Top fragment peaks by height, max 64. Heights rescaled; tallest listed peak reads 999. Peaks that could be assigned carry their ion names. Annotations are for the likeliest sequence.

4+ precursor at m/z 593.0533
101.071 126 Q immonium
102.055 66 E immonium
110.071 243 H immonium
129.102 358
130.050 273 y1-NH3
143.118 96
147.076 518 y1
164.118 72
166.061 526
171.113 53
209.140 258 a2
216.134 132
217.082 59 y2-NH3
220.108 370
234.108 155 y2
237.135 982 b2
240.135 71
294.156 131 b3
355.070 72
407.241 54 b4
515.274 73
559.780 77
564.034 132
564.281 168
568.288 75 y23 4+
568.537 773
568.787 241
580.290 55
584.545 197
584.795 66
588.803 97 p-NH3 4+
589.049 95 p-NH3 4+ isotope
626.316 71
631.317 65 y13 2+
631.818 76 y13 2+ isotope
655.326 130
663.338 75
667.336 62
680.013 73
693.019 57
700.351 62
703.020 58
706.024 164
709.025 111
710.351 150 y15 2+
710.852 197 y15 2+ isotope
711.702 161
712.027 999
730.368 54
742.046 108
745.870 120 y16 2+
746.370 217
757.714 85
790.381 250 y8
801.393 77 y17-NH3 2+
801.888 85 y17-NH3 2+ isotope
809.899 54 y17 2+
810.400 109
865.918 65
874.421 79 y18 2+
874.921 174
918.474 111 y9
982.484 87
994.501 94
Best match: VHGLSKEQASASGAQKGRTQGGSQ [near certain, 99%]
Mods: none | Theoretical neutral mass: 2368.1843 Da | Intensity explained: 40% | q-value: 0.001 | Organism: Homo sapiens | Precursor neutral mass: 2368.184 Da | Peptide ends: one end was not made by the enzyme | Residues whose order the peaks leave open: S5-K6, S10-A11, S12-Q15, G17-G22

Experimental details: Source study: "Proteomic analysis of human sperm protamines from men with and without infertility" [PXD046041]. Taxonomy: Homo sapiens. The sample: material: sperm; extract: acid-extracted protamines, gel bands of protamine 1 and 2. The protease used was chymotrypsin. The measurements were made on Orbitrap Fusion Lumos.